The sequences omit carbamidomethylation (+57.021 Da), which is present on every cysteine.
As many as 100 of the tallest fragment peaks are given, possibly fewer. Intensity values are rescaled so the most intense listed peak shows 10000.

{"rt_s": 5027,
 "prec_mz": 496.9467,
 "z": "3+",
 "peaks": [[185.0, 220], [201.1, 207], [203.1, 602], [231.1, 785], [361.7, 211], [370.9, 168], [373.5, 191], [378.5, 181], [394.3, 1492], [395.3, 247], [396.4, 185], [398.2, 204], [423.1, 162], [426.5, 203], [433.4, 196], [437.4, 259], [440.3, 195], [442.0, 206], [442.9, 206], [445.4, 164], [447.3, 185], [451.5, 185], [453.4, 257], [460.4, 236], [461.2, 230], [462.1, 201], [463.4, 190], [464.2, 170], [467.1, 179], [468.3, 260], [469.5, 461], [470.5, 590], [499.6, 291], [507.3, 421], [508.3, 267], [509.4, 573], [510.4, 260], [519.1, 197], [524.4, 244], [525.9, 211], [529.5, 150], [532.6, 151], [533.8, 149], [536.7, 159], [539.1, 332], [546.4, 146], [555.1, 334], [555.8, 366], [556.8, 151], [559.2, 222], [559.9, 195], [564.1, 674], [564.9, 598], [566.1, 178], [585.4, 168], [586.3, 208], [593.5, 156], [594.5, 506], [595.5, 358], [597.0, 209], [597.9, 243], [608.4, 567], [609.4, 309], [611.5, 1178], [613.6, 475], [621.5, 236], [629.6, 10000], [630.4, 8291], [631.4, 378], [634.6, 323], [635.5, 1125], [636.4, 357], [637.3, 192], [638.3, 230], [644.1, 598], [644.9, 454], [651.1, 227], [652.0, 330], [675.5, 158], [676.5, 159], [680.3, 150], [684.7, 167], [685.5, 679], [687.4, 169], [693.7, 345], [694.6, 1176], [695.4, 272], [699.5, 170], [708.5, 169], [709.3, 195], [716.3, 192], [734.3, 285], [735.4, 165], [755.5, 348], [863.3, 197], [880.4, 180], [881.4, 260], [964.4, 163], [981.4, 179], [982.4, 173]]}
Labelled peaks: [(509.4, "y4+"), (608.4, "y5+ +V"), (755.5, "y6+ +F"), (629.6, "y10++"), (694.6, "y11++ +E"), (231.1, "b2+ +TE"), (734.3, "b6+"), (881.4, "b7+ +F"), (203.1, "a2+"), (510.4, "y4+ 13C"), (735.4, "b6+ 13C")]
Best candidate: TEMENEFVLIK[Label:2H(4)]K[Label:2H(4)] (almost certain)
Modified residues: a SILAC label on K11 and a SILAC label on K12
Molecular formula: C66H101[2H]8N15O21S
Theoretical neutral mass: 1487.8145 Da
Intensity explained: 31%
Bonds covered: 5 of 11
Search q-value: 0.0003
Protein: Keratin, type II cytoskeletal 8 (KRT8, P05787)
Species: Homo sapiens
Precursor neutral mass: 1487.818 Da
Stretches of unproven order: M3-E6, L9-K12

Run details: Origin (species): Homo sapiens. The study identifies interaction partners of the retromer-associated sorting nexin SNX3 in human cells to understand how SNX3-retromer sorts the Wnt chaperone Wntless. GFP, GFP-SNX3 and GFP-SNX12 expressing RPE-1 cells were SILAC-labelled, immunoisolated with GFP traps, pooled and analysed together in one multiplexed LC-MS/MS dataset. Recorded for this sample: strain: RPE-1; material: cell lysate; extract: GFP nanotrap immunoprecipitation; silac channels: GFP (light), GFP-SNX3 (medium), GFP-SNX12 (heavy). The sample was digested using trypsin. Setup: LTQ Orbitrap Velos, CID. Fragment masses are of low resolution, good to about 0.5 m/z.